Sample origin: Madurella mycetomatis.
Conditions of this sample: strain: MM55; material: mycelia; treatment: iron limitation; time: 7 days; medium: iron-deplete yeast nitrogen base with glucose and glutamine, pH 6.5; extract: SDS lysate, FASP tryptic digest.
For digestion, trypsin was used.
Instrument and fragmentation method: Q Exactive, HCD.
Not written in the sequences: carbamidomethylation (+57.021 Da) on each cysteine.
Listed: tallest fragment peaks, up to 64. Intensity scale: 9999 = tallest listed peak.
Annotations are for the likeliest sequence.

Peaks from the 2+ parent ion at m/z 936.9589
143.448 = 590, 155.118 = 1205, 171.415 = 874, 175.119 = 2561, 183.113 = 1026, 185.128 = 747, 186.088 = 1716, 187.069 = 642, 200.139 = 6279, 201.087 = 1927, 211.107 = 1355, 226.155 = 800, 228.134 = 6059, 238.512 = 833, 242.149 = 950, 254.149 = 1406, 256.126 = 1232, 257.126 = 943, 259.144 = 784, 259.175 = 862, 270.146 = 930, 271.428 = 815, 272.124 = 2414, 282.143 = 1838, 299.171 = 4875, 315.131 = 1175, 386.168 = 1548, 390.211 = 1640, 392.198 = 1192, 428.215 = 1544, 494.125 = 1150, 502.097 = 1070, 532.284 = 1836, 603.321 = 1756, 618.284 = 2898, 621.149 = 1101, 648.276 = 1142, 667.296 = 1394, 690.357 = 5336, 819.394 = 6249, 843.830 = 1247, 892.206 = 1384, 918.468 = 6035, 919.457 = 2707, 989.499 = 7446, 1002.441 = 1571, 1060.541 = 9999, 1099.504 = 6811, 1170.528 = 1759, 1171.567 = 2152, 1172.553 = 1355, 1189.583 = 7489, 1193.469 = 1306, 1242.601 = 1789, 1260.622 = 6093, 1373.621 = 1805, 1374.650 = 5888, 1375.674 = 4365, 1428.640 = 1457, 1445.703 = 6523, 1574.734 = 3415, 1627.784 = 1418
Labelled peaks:
mz,ion
175.12,y1
390.21,y4
532.28,y6
603.32,y7
690.36,y8
819.39,y9
918.47,y10
989.50,y11
1060.54,y12
1189.58,y13
1260.62,y14
1374.65,y15
1445.70,y16
1574.73,y17
228.13,b2
299.17,b3
428.22,b4
259.14,y2-17
1171.57,y13-18
1172.55,y13-17
1242.60,y14-18
1627.78,y18-18
211.11,b2-17
282.14,b3-17
667.30,b7-17
200.14,a2
185.13,internal LA
186.09,internal AN
201.09,internal AE
242.15,internal AAV
257.13,internal ANA
272.12,internal AEA
315.13,internal EAN
386.17,internal AEAN
Suggested sequence: NLAEANAEAAVESAAAGGTR, high, 99%
Calculated mass: 1871.8973 Da | Precursor error: +3.2 ppm | Cleavages seen: 15 of 19 | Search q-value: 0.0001 | From protein: Cytochrome b-c1 complex subunit 2, mitochondrial (MMYC01_202011, A0A175WDA3) | Position in protein: 532-551 | Protein's organism: Madurella mycetomatis | Order not fixed by the main ion series: N1-L2, G17-T19